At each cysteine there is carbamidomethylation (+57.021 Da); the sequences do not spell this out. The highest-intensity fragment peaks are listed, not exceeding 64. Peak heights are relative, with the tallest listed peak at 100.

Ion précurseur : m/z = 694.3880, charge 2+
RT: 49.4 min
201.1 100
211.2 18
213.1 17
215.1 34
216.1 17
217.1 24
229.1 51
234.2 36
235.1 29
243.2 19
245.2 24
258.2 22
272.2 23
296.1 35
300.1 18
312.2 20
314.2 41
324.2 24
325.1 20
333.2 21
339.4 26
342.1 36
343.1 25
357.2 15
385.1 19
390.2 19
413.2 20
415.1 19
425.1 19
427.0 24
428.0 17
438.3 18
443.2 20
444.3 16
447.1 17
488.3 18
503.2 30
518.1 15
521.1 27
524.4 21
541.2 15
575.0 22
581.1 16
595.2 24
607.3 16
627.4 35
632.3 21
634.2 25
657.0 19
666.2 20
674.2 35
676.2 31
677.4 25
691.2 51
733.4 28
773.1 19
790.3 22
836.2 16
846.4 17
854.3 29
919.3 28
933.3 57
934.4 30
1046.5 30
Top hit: EVLLSLTEIGGEK
Confidence: confident, 99%
Mods: none | Elemental formula: C61H106N14O22 | Theoretical neutral mass: 1386.7606 Da | Error: +0.6 ppm | Cleavages seen: 9 of 12 | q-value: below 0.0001 | Residues the ladder does not order: E1-V2, G11-K13
Fragment assignments:
- a2, 201.1
- y9, 933.3
- b2, 229.1
- a3, 314.2
- b3, 342.1
- y5, 503.2
- y10, 1046.5
- y9 iso1, 934.4
- y7, 733.4
- b3-H2O, 324.2
- y3, 333.2
- y6, 632.3
- y4, 390.2
- y8, 846.4

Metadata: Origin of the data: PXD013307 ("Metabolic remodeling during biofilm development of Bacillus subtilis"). Derived from Bacillus subtilis subsp. subtilis NCIB 3610 = ATCC 6051 = DSM 10. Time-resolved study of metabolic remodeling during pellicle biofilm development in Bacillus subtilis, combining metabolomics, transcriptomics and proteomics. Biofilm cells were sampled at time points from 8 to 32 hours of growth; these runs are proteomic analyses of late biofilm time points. Cleaved with trypsin. Fragmented using HCD. Fragment masses are of low resolution, good to about 0.5 m/z.